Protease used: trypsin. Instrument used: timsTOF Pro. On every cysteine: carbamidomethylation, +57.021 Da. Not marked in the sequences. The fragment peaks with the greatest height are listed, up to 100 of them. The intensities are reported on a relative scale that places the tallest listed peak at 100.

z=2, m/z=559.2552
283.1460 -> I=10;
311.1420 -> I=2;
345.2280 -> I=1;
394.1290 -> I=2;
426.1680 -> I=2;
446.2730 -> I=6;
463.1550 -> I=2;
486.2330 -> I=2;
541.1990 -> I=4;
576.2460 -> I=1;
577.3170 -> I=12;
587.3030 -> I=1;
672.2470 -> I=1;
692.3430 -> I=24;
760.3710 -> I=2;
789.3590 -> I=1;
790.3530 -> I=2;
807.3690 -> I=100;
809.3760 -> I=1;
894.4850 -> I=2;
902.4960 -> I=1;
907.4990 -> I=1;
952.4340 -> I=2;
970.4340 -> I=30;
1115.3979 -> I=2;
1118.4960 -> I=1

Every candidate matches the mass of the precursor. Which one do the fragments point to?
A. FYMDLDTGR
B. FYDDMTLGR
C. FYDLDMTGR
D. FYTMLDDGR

Option B: FYDDMTLGR.

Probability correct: 99%
Peaks accounted for:
| m/z | ion |
|---|---|
| 283.1460 | a2 |
| 311.1420 | b2 |
| 345.2280 | y3 |
| 394.1290 | internal YDD |
| 426.1680 | b3 |
| 446.2730 | y4 |
| 463.1550 | internal DDMT |
| 541.1990 | b4 |
| 577.3170 | y5 |
| 692.3430 | y6 |
| 789.3590 | y7-H2O |
| 790.3530 | y7-NH3 |
| 807.3690 | y7 |
| 952.4340 | y8-H2O |
| 970.4340 | y8 |